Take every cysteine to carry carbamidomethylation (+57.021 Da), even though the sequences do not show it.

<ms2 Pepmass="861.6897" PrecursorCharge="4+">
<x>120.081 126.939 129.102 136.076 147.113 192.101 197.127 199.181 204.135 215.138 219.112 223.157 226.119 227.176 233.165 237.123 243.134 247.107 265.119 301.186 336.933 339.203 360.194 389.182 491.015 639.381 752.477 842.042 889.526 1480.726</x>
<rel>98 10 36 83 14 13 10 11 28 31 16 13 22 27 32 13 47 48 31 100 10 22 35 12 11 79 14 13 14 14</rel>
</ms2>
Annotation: {"147.113": "y1+ +K", "204.135": "y2+ +G", "301.186": "y3+ +P", "639.381": "y6+ +PQI", "889.526": "y8+ +HL", "265.119": "b2+ +YT", "129.102": "y1-H2O+", "247.107": "b2-H2O+", "360.194": "b3-H2O+", "237.123": "a2+", "197.127": "internal TL-H2O", "199.181": "internal LL-CO", "215.138": "internal TL", "219.112": "internal FA", "226.119": "internal PQ", "227.176": "internal LL", "243.134": "internal LE", "339.203": "internal LPQ", "120.081": "imm(F)", "136.076": "imm(Y)"}
Best match: YTLLELFAETTSSEEHGISFEGIHLPQIPGK (about even)

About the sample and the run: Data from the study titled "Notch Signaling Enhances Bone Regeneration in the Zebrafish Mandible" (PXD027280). This one is from Danio rerio. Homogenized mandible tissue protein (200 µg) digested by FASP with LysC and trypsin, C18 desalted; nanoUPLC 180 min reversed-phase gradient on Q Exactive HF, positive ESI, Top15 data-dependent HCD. Sample conditions: material: regenerating mandible tissue. The proteins were cleaved with trypsin. Measurements were performed with Q Exactive HF as the instrument. The software merged each recognised isotope cluster into one peak at charge 1.